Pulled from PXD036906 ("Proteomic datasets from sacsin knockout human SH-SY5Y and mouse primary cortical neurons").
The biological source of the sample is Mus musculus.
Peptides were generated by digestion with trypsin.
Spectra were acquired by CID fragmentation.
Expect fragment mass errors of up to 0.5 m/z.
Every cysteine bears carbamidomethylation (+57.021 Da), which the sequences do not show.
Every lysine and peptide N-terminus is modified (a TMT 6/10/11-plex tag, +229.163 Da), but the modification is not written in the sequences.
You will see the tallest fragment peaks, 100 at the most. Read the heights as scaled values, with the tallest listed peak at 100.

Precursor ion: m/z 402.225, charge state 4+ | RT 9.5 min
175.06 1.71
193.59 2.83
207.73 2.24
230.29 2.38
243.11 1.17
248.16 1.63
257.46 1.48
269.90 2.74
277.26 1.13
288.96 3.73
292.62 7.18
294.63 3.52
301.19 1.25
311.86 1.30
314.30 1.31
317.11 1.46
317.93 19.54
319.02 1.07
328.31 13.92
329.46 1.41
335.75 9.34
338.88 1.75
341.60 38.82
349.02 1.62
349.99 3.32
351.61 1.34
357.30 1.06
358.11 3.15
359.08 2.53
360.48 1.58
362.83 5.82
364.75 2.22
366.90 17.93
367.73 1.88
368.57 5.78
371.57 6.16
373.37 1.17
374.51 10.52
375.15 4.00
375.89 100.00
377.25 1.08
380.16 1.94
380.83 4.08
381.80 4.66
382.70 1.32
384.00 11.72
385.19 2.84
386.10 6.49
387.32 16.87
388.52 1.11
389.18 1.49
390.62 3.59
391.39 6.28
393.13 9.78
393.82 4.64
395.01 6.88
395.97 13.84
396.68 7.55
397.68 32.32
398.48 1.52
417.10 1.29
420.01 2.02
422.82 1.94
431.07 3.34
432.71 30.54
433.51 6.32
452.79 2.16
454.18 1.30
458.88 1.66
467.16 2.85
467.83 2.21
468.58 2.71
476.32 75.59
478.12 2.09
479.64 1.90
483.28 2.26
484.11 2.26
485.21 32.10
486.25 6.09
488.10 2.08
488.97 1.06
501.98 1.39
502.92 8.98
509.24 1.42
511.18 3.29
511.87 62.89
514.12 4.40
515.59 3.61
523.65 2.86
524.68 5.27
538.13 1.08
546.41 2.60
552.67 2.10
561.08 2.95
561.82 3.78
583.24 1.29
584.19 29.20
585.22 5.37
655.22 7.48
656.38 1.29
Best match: SPAVASGHRPGAGGR (very strong, 99%)
Mods: only the fixed ones
Formula: C64[13C]4H113N24[15N]O20
Calculated monoisotopic mass: 1604.8698 Da
Explained intensity: 52%
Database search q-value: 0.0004
Measured neutral mass: 1604.871 Da
Assigned peaks:
mz,ion
514.12,y6
335.75,y7++
432.71,y9++
476.32,y10++
317.93,y10+++
511.87,y11++
341.60,y11+++
374.51,y12+++
485.21,b3
584.19,b4
655.22,b5
328.31,b5++
502.92,y11-H2O++
395.97,b2-H2O or y8-NH3++
397.68,p-H2O++++
486.25,b3 isotope
585.22,b4 isotope
656.38,b5 isotope